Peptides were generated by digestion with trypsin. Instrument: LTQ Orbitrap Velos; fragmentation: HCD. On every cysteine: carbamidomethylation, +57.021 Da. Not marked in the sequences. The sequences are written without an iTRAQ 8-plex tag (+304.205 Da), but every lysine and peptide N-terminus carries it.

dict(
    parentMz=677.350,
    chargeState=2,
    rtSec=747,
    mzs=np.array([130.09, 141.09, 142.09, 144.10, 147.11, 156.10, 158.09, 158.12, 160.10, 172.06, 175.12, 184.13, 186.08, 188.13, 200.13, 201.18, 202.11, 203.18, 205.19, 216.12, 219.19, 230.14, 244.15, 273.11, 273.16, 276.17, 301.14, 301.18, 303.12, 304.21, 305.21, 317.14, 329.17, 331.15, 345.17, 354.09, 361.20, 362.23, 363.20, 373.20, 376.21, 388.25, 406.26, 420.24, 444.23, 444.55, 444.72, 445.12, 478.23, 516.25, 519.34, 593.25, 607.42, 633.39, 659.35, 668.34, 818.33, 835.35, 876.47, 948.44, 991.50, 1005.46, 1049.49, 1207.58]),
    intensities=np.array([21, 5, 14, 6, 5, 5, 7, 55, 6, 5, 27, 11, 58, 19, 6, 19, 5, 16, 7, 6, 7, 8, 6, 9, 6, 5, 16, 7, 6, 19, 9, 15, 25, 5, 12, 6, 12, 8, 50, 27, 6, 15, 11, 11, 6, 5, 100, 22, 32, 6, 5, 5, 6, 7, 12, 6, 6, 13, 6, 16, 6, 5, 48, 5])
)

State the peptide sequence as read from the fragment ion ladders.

Neutral mass 1352.685 Da (precursor m/z 677.350, 2+).

The y series is read from the C-terminus and starts from water plus a proton (19.018):
y1 175.12: +156.10 = R
y2 276.17: +101.05 = T
y3 363.20: +87.03 = S
y4 478.23: +115.03 = D
y5 593.25: +115.02 = D
y7 835.35: +242.10 = a gap consistent with N + Q
y8 948.44: +113.09 = L/I
From the end of the y ladder to the whole peptide (MH+): 405.25 = T with the terminal +304.21

The b-ion series, read from the N-terminus, with a start of 1.007 (one proton):
b1 406.26: +405.25 = T with the terminal +304.21
b2 519.34: +113.08 = L/I
b3 633.39: +114.05 = N
b5 876.47: +243.08 = a gap consistent with D + Q, or E + N
b6 991.50: +115.03 = D
From the final b ion to the whole peptide (MH+ minus water): 344.18 = a gap, not read here

Across the two ladders, b 633.39 to the complement of y 593.25: 128.06 = Q

TLNQDDSTR is the matched peptide, and its calculated mass is 1352.684 Da. The masses do not tell L from I, so that choice is not read from the ladders.

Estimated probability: 0.99
Peaks accounted for:
- 158.09: y1-NH3
- 175.12: y1
- 276.17: y2
- 305.21: cleaved tag
- 363.20: y3
- 406.26: b1
- 478.23: y4
- 519.34: b2
- 593.25: y5
- 633.39: b3
- 668.34: precursor-H2O++
- 818.33: y7-NH3
- 835.35: y7
- 876.47: b5
- 948.44: y8
- 991.50: b6